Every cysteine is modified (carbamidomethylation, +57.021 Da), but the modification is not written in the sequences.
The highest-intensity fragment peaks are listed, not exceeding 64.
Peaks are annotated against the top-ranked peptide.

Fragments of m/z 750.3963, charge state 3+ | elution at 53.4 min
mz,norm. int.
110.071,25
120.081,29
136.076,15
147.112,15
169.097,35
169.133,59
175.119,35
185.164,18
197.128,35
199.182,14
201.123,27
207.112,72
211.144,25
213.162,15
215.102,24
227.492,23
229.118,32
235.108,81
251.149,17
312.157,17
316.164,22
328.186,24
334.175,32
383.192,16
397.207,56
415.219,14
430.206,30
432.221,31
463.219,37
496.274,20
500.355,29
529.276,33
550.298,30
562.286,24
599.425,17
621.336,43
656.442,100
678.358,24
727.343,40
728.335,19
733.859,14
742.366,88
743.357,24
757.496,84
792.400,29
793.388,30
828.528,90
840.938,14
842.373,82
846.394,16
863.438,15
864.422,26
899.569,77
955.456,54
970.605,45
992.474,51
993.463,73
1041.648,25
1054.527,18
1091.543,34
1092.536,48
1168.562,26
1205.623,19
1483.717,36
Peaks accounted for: 120.081: imm(F); 175.119: y1; 207.112: a2; 235.108: b2; 316.164: b3-H2O; 328.186: int. VEV; 334.175: b3; 463.219: b4; 500.355: y4; 562.286: b5; 599.425: y5; 656.442: y6; 757.496: y7; 828.528: y8; 899.569: y9; 970.605: y10; 1041.648: y11
Sequence: SFVEVTEEGTEAAAATGVVIIR - 99%
Molecular formula: C98H161N25O35 | Matched intensity: 36% | Bonds covered: 13 of 21 | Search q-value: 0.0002 | Measured neutral mass: 2248.167 Da

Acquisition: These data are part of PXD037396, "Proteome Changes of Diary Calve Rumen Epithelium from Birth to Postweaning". The sample derives from Bos taurus. Experimental condition: strain: Holstein; material: rumen epithelium. Digestion of the proteins employed trypsin. Tandem mass spectra were obtained on Q Exactive HF by means of HCD fragmentation.